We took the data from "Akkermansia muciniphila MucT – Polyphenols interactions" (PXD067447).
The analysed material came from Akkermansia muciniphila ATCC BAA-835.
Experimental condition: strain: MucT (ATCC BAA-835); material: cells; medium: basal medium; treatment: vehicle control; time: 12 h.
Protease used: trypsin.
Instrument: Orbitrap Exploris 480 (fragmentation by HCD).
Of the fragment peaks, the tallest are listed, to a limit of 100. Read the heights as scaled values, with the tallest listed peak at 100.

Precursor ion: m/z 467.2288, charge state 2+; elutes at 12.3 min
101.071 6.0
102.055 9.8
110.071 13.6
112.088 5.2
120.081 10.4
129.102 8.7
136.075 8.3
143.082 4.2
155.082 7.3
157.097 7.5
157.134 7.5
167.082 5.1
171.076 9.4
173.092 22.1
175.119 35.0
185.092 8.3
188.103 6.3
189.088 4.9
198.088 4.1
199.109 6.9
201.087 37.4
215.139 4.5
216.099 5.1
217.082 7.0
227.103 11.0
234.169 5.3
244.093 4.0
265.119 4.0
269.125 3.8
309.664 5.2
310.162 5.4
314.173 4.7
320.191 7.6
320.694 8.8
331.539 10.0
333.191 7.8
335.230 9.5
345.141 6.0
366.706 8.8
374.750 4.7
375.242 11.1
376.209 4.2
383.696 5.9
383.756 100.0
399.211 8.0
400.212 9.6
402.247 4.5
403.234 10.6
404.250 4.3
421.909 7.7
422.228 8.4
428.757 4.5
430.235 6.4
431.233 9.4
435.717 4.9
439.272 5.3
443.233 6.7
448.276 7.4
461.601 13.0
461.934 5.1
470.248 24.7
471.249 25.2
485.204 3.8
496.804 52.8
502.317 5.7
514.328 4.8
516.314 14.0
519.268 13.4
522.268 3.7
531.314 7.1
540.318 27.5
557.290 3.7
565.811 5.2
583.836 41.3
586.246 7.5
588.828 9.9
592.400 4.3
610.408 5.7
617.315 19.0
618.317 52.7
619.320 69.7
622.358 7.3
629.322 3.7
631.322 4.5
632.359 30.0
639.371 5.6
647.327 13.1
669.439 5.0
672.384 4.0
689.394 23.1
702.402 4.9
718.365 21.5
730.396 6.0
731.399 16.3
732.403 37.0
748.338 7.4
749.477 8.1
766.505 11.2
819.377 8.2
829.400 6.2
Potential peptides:
* NTAQWGTR	probable, 90%
Mods: none
Molecular formula: C39H60N14O13
Theoretical neutral mass: 932.4464 Da
Precursor mass error: -3.6 ppm
Share of listed intensity explained: 10%
Backbone bonds with an ion: 5 of 7
Observed mass: 932.443 Da
Order taken from the database: N1-T2, G6-T7
Interpreted peaks:
  101.071 immonium Q
  112.088 immonium R-NH3
  175.119 y1
  188.103 a2
  198.088 b2-H2O
  216.099 b2
  269.125 b3-H2O
  333.191 y3
  519.268 y4
  629.322 y5-H2O
  647.327 y5
  718.365 y6
Likely interfering peptide: AEIFASHR (2+), giving b2 201.087, b3 314.173, y3 399.211, y4 470.248, y5 617.315, y6 730.396